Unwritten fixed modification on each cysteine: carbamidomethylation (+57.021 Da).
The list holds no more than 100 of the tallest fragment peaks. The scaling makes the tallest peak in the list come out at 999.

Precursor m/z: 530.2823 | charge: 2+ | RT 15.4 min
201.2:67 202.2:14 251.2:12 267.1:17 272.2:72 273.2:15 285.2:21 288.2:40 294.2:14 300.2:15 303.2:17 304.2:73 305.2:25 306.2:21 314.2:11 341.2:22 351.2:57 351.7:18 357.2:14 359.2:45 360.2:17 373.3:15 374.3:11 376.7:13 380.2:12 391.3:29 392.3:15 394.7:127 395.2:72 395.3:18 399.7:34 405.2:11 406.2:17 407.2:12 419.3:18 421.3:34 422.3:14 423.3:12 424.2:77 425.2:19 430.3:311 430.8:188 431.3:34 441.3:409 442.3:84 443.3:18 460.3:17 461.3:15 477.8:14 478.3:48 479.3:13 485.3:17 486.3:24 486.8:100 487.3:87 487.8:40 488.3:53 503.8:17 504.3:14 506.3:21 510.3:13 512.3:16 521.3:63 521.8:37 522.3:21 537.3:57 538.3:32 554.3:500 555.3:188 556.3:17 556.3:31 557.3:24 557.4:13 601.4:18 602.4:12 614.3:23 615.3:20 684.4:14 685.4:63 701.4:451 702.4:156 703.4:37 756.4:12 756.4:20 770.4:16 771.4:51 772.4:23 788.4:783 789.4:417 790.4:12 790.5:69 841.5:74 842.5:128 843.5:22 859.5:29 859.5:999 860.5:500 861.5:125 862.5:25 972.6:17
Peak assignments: 304.2 y2 +ER; 441.3 y3 +H; 554.3 y4 +L; 701.4 y5 +F; 351.2 y5++; 788.4 y6 +S; 394.7 y6++; 859.5 y7 +A; 430.3 y7++; 486.8 y8++ +L; 201.2 b2 +SL; 272.2 b3 +A; 359.2 b4 +S; 506.3 b5 +F; 756.4 b7 +LH; 424.2 y3-NH3; 537.3 y4-NH3; 771.4 y6-NH3; 841.5 y7-H2O; 842.5 y7-NH3; 341.2 b4-H2O; 521.3 precursor-H2O++; 425.2 y3-NH3 M+1; 442.3 y3 M+1; 555.3 y4 M+1; 702.4 y5 M+1; 772.4 y6-NH3 M+1; 789.4 y6 M+1; 843.5 y7-NH3 M+1; 860.5 y7 M+1
Hits:
1) SLASFLHER (99%)
Mods: none | Monoisotopic mass: 1058.5509 Da | Mass error: -0.8 ppm | Backbone bonds with an ion: 7 of 8 | Protein: Carboxypeptidase S (CPS1, P27614) | Protein positions: 249-257 | Organism: Saccharomyces cerevisiae | Neutral mass: 1058.550 Da

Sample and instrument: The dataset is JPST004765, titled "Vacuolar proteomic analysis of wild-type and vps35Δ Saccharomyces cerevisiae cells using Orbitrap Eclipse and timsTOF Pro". The origin of the sample is Saccharomyces cerevisiae. Sample conditions: strain: BY4741; material: isolated vacuoles; genotype: wild type; time: stationary phase. Enzyme: trypsin. Fragment tolerance: 0.5 m/z.